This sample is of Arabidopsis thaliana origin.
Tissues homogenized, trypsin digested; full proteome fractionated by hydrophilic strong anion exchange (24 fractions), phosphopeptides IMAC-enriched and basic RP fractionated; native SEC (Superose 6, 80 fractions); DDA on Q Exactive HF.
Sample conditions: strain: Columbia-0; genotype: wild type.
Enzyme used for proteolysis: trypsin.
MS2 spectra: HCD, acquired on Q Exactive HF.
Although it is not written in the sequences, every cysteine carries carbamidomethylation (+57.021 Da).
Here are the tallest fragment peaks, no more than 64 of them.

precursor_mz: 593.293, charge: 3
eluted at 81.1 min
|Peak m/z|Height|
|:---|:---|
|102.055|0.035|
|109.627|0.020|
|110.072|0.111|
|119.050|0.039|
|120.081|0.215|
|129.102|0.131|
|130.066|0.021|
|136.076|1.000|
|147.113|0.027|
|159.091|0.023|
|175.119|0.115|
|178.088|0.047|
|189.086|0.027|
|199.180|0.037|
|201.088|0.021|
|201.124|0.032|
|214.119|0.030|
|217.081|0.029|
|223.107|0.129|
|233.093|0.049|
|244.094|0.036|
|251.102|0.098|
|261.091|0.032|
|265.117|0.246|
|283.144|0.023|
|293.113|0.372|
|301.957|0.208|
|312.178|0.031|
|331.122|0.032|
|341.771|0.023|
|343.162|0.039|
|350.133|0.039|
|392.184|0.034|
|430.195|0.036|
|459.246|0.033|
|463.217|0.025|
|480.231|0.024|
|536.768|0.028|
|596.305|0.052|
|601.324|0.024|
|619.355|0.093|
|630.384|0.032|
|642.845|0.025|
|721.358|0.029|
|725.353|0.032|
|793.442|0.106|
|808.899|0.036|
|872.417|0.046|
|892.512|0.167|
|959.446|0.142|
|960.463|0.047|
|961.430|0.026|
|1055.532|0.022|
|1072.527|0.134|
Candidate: YSENVILSFEHFHR
Confidence: 0.99
Molecular formula: C82H116N22O23 | Matched intensity: 57% | Bond coverage: 10 of 13 | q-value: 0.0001 | Order not fixed by the main ion series: Y1-S2, E3-N4, V5-I6
Assigned peaks: 136.076 is imm. Y, 120.081 is imm. F, 959.446 is y7, 1072.527 is y8, 223.107 is a2, 175.119 is y1, 110.072 is imm. H, 251.102 is b2, 596.305 is y4, 233.093 is b2-H2O, 872.417 is y6, 343.162 is internal ENV, 244.094 is internal EN, 430.195 is internal SENV, 102.055 is imm. E, 459.246 is y3, 201.124 is internal LS, 331.122 is internal SEN, 725.353 is y5, 312.178 is y2, 214.119 is internal NV, 217.081 is internal SE, 536.768 is y8++, 189.086 is internal SE-CO, 642.845 is y10++, 480.231 is y7++
Likely interfering peptide: YEVYADLLAK [z=2] - 147.113 is y1, 293.113 is b2, 392.184 is b3, 630.384 is y6, 793.442 is y7, 892.512 is y8